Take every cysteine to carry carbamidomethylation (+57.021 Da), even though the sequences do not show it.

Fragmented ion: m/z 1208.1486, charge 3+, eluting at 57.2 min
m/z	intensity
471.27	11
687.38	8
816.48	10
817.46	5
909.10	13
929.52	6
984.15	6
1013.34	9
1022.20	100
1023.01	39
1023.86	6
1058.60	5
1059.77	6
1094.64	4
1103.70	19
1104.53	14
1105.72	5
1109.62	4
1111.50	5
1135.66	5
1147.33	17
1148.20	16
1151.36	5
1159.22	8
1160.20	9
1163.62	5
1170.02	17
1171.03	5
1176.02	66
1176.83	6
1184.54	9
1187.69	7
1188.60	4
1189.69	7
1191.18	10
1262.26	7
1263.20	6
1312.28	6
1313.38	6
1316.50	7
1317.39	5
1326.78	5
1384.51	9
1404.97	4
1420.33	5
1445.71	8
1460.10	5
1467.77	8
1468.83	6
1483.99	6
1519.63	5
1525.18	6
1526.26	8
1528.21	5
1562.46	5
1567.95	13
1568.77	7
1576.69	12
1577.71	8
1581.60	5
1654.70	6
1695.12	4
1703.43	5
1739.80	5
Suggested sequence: EADEEDS(ph)DEETSYPERSEQEEELESEPGVAK
Assignment confidence: fairly confident
Alternatives: EADEEDSDEET(ph)SYPERSEQEEELESEPGVAK (doubtful)
The site of the modification is ambiguous.
Calculated monoisotopic mass: 3621.4163 Da
Explained intensity: 44%
Cleavages seen: 16 of 30
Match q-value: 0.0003
Protein match: Mitochondrial transcription rescue factor 1 (Mtres1, Q9CQF4)
Position in protein: 100-130
Measured neutral mass: 3621.424 Da
Order not shown by the fragments: E1-E5, E10-T11, P14-E15, R16-Q19, S25-E26, P27-K31
Ions assigned, taking the likeliest candidate: 1022.20 is y_18^2; 1103.70 is y_19^2; 1147.33 is y_20^2; 909.10 is y_16^2; 1567.95 is b_26-18^2 or b_26-17^2; 1576.69 is b_26^2; 471.27 is y_5; 816.48 is y_8; 1384.51 is y_24^2; 1013.34 is y_18-18^2 or y_18-17^2; 687.38 is y_7; 1467.77 is y_25^2; 1187.69 is y_11; 1316.50 is y_12; 1262.26 is y_22^2; 929.52 is y_9; 1525.18 is y_26^2; 1326.78 is y_23^2; 1058.60 is y_10; 1317.39 is y_12 M+1; 817.46 is y_8 M+1; 1562.46 is b_13-18; 1188.60 is y_11 M+1

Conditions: In terms of species, the sample is from Mus musculus. Conditions of this sample: material: hippocampus; time: 9 months of age; extract: TiO2-enriched phosphopeptides. Digest: trypsin. Run on LTQ Orbitrap Elite, fragmented with CID. The fragment scans are low resolution (about ±0.5 m/z).